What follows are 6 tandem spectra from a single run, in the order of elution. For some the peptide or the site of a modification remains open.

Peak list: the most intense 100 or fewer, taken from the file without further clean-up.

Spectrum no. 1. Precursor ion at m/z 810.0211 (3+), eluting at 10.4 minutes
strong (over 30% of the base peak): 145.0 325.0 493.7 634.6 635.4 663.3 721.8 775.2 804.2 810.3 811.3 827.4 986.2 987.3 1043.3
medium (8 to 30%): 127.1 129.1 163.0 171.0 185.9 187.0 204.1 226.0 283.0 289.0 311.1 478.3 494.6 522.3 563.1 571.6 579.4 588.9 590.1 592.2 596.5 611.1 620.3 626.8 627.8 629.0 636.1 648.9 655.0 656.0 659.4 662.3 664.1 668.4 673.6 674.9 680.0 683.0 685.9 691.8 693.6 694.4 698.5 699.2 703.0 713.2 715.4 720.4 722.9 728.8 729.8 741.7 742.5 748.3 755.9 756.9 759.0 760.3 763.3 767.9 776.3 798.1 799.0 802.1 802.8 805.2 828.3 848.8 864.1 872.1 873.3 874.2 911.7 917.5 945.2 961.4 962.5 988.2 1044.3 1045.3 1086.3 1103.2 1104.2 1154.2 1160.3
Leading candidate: unknown

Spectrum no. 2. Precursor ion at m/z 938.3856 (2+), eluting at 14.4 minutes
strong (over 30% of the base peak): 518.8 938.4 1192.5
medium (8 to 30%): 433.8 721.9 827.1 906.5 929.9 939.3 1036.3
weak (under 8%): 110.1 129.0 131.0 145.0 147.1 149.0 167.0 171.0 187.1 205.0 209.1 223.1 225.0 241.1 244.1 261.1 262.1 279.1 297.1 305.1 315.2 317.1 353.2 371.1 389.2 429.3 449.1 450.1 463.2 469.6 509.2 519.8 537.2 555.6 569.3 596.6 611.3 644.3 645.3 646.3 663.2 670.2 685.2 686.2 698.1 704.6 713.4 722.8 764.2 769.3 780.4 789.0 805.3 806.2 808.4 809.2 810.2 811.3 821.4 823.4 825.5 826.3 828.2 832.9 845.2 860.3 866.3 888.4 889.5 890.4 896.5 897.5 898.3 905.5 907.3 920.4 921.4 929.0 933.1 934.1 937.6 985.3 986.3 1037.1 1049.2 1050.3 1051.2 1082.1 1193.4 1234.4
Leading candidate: HSQTDQ[+0.9840]EPM[+15.9949]C[+57.0215]PVGMNK
Posterior probability: 85%
Runners-up: HSQTDQ[+0.9840]EP[+15.9949]MC[+57.0215]PVGMNK [5%]
The peaks do not settle the modification site.
Fragment ions (top candidate): 147.1 y1, 261.1 y2, 449.1 y4, 645.3 y6, 805.3 y7, 1049.2 y9, 826.3 y14++, 225.0 b2, 353.2 b3, 569.3 b5, 698.1 b6, 827.1 b7, 129.0 y1-H2O, 244.1 y2-NH3, 670.2 a6, 929.0 precursor-H2O++, 828.2 b7 iso1

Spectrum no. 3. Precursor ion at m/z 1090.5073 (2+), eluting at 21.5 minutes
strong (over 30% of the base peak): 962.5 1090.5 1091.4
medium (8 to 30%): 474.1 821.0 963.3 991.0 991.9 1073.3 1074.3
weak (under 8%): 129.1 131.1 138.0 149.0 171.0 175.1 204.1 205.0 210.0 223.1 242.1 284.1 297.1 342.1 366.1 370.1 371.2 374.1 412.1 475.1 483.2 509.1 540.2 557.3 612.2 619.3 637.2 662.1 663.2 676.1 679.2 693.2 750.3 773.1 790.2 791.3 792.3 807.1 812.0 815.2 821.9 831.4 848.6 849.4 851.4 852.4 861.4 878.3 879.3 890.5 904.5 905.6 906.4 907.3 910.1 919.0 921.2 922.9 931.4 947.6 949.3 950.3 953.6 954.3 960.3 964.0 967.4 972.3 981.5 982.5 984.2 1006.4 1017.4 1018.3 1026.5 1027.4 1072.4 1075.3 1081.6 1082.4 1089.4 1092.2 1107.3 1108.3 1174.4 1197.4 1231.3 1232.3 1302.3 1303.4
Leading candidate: GAAGP[+15.9949]P[+15.9949]GPP[+15.9949]GAAGTP[+15.9949]GLQGMP[+15.9949]GER
Posterior probability: 75%
Fragment ions: 474.1 y4, 662.1 y6, 790.2 y7, 960.3 y9, 1073.3 y10, 1174.4 y11, 821.0 y17++, 962.5 y20++, 991.0 y21++, 370.1 b5, 540.2 b7, 637.2 b8, 750.3 b9, 807.1 b10, 878.3 b11, 949.3 b12, 1006.4 b13, 1107.3 b14, 619.3 b8-H2O, 342.1 a5, 475.1 y4 iso1, 663.2 y6 iso1, 791.3 y7 iso1, 879.3 b11 iso1, 950.3 b12 iso1, 1074.3 y10 iso1, 1108.3 b14 iso1

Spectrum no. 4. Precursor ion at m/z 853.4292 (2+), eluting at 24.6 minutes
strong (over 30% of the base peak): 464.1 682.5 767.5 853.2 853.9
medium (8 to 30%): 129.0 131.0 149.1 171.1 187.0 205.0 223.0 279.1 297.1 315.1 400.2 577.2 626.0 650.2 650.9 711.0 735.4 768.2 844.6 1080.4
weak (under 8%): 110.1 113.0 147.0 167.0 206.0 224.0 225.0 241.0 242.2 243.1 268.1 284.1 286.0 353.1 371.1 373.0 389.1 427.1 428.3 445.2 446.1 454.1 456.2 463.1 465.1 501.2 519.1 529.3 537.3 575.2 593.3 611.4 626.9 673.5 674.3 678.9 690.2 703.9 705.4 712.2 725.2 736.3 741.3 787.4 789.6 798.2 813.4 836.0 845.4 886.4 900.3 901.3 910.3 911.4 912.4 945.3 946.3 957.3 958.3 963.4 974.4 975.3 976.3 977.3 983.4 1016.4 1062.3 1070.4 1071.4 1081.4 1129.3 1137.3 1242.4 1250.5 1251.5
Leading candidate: GDP[+15.9949]GP[+15.9949]P[+15.9949]GPPPVILP[+15.9949]GM[+15.9949]K
Posterior probability: 75%
Fragment ions: 147.0 y1, 464.1 y4, 577.2 y5, 690.2 y6, 886.4 y8, 983.4 y9, 1080.4 y10, 682.5 y13++, 711.0 y14++, 767.5 y15++, 286.0 b3, 456.2 b5, 626.0 b7, 1016.4 b11, 1129.3 b12, 1242.4 b13, 129.0 y1-H2O, 268.1 b3-H2O, 315.1 a4, 844.6 precursor-H2O++, 465.1 y4 iso1, 626.9 b7 iso1, 1081.4 y10 iso1

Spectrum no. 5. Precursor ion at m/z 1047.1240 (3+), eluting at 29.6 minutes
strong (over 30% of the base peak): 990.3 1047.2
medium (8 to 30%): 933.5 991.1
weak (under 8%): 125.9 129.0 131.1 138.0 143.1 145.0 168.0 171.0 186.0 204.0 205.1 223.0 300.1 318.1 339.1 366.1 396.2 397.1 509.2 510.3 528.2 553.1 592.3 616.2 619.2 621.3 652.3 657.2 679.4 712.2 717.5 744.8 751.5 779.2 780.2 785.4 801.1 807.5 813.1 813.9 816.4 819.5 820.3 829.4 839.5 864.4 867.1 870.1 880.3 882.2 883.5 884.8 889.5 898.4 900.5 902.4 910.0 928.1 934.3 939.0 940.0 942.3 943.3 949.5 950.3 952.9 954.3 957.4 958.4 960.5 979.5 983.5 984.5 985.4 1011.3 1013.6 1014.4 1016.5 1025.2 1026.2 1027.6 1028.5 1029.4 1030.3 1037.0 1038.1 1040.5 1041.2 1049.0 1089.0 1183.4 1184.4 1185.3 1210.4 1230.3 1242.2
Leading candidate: unidentified

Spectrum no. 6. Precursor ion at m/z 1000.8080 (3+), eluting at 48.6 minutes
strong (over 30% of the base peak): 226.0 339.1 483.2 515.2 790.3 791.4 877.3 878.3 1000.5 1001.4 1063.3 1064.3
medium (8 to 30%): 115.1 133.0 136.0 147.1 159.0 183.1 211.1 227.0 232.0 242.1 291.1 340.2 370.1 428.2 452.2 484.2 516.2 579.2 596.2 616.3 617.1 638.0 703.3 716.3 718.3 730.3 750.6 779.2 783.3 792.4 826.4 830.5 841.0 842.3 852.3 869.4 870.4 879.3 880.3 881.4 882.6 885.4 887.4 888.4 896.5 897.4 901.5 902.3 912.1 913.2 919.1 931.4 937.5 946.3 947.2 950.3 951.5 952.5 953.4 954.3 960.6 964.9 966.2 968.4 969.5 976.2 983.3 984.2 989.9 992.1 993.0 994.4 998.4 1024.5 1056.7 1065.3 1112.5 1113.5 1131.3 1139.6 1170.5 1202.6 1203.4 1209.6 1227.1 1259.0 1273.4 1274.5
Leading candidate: GSPQILYQFYHEDM[+15.9949]PLWSSSTPSVGR selected as M+2
Posterior probability: 85%
Runners-up: GSPQILYQFYHEDMP[+15.9949]LWSSSTPSVGR selected as M+2 [10%]
The peaks do not settle the modification site.
Fragment ions (top candidate): 232.0 y2, 515.2 y5, 616.3 y6, 703.3 y7, 790.3 y8, 877.3 y9, 1063.3 y10, 1273.4 y12, 901.5 y16++, 1056.7 y18++, 242.1 b3, 370.1 b4, 483.2 b5, 596.2 b6, 887.4 b8, 968.4 b16++, 579.2 b6-NH3, 994.4 precursor-H2O+++, 136.0 Imm-Y, 159.0 Imm-W, 516.2 y5 iso1, 878.3 y9 iso1

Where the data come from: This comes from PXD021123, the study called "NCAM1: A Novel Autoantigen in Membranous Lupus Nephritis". Derived from Homo sapiens. Peptides were generated by digestion with trypsin. Measured on Orbitrap Fusion Lumos (HCD). Low-resolution MS/MS; allow 0.5 m/z on fragment masses.